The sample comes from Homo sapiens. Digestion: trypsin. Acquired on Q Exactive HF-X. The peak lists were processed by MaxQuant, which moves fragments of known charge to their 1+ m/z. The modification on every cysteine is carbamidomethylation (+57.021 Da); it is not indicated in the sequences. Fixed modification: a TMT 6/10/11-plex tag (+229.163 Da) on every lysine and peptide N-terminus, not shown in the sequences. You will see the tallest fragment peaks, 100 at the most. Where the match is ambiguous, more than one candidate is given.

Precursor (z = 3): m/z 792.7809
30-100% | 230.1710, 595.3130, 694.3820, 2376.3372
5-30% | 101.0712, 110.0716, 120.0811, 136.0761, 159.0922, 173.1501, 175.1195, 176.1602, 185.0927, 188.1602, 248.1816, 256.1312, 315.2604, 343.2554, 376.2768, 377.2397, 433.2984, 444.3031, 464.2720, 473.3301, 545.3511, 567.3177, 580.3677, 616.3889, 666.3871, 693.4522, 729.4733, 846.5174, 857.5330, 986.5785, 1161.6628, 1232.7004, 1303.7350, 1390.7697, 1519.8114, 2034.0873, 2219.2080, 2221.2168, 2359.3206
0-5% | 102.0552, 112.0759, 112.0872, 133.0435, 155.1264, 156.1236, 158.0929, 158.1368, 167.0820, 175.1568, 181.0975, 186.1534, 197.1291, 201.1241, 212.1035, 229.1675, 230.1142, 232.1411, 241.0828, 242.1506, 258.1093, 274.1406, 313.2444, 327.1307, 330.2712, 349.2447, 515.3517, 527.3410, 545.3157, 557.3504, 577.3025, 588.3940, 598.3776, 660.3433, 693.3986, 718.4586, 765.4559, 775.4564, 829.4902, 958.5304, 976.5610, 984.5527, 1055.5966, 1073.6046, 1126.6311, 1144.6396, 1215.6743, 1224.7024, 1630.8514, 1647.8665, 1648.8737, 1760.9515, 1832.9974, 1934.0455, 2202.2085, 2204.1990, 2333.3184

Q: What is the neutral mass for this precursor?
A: The calculation (m/z − 1.00728) × 3 returns 2375.321 Da.

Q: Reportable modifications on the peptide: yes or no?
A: Nope.

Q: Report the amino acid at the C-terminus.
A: Arginine, written R.

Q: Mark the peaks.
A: {"175.1195": "y1", "718.4586": "y3", "846.5174": "y4", "1161.6628": "y7", "1232.7004": "y8", "1303.7350": "y9", "1390.7697": "y10", "1519.8114": "y11", "1647.8665": "y12", "1760.9515": "y13", "2034.0873": "y16", "343.2554": "b1", "444.3031": "b2", "545.3511": "b3", "616.3889": "b4", "729.4733": "b5", "857.5330": "b6", "986.5785": "b7", "1073.6046": "b8", "1144.6396": "b9", "1215.6743": "b10", "2202.2085": "b16", "158.0929": "y1-NH3", "515.3517": "y2-NH3", "829.4902": "y4-NH3", "958.5304": "y5-NH3", "1630.8514": "y12-NH3", "527.3410": "b3-H2O", "598.3776": "b4-H2O", "1055.5966": "b8-H2O", "1126.6311": "b9-H2O", "315.2604": "a1", "588.3940": "a4", "2376.3372": "p", "212.1035": "int SAA-H2O", "230.1142": "int SAA", "256.1312": "int TTA-H2O", "274.1406": "int TTA", "101.0712": "imm Q", "102.0552": "imm E", "112.0872": "imm R-NH3", "159.0922": "imm W", "230.1710": "whole tag", "1648.8737": "y12 isotope"}

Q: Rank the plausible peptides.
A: {"LTTALQESAASVEQWKR": "99%"}

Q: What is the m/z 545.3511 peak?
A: Identity of m/z 545.3511: b3 - the first 3 residues (LTT), charge 1+.

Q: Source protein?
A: Homer protein homolog 2 (HOMER2, Q9NSB8), residues 197 to 213.

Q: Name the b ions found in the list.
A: b1, b2, b3, b4, b5, b6, b7, b8, b9, b10 and b16.